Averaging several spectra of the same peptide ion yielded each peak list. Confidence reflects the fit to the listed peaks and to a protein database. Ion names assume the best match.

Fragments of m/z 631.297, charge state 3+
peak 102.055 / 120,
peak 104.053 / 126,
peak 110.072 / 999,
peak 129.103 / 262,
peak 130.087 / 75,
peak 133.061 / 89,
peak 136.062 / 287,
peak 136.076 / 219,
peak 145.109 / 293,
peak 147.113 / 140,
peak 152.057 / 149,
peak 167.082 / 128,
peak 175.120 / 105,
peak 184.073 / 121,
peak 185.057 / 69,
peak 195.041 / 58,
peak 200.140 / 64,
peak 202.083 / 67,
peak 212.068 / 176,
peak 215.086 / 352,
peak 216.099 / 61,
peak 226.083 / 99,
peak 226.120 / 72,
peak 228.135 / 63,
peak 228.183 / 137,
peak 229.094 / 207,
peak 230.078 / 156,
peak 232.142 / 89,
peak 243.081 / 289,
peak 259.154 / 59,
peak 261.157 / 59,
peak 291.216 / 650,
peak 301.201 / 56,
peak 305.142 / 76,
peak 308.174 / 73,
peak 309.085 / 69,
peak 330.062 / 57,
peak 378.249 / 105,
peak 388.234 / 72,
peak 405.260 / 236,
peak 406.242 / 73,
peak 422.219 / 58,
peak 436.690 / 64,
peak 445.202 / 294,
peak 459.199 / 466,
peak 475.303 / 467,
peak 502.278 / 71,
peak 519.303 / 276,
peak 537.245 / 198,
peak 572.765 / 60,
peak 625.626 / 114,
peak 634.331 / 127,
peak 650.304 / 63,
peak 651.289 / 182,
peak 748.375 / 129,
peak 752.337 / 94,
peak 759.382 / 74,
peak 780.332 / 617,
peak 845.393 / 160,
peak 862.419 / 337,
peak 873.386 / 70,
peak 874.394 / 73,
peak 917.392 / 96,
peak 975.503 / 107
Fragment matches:
110.07 imm H
291.22 y1
780.33 b5
459.20 b6(2+)
862.42 y6
145.11 cleaved tag
519.30 y3
405.26 y2
136.08 imm Y
229.09 NN internal
537.25 b3
651.29 b4
845.39 y6-17
230.08 ND internal
748.38 y5
634.33 y4
102.06 imm E
625.63 prec-17(3+)
975.50 y7
917.39 b6
752.34 a5
308.17 b1
388.23 y2-17
502.28 y3-17
202.08 ND-28 internal
200.14 IN-28 internal
228.14 IN internal
572.77 b8(2+)
422.22 b2
Possible peptides:
  [+144.1021]-YNDNEHINNDNNK[+144.1021], probability 0.99
Modified residues: an iTRAQ 4-plex tag on the N-terminus and an iTRAQ 4-plex tag on K13
Share of listed intensity explained: 58%
Backbone bonds with an ion: 12 of 12

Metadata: Sample from Plasmodium falciparum. The technique used to fragment the peptides was HCD.